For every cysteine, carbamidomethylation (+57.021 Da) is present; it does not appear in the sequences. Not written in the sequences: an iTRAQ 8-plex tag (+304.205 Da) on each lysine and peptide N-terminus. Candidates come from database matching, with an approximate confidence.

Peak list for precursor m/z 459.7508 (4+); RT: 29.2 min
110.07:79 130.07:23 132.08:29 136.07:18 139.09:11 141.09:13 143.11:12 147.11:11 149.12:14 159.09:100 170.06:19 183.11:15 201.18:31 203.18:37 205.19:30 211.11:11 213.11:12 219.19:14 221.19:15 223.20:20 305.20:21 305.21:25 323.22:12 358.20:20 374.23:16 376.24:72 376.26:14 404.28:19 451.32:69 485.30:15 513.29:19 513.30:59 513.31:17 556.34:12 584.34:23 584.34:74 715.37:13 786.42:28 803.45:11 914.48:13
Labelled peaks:
451.32: y1
513.31: b2
584.34: b3
358.20: b4^2
786.42: b5
914.48: b6
110.07: immonium H
159.09: immonium W
Top candidate: AHAMAQVDAWK - 99%
Formula: C68[13C]14H130N22[15N]2O21S | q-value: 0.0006 | Source protein: Acyl-CoA thioesterase 2 (LOC101092274, A0ABI8A1C5) | Position in protein: 428-438 | Organism: Felis catus | Observed mass: 1834.974 Da | Order taken from the database: A1-H2, V7-W10

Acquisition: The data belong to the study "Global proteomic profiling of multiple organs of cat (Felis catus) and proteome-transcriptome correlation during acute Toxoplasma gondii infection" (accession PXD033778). The sample comes from Felis catus. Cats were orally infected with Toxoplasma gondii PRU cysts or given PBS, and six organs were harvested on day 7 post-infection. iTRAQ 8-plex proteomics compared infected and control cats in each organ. Sample conditions: time: 7 days post-infection. The enzyme used for digestion was trypsin. Measurements were performed with TripleTOF 5600 as the instrument.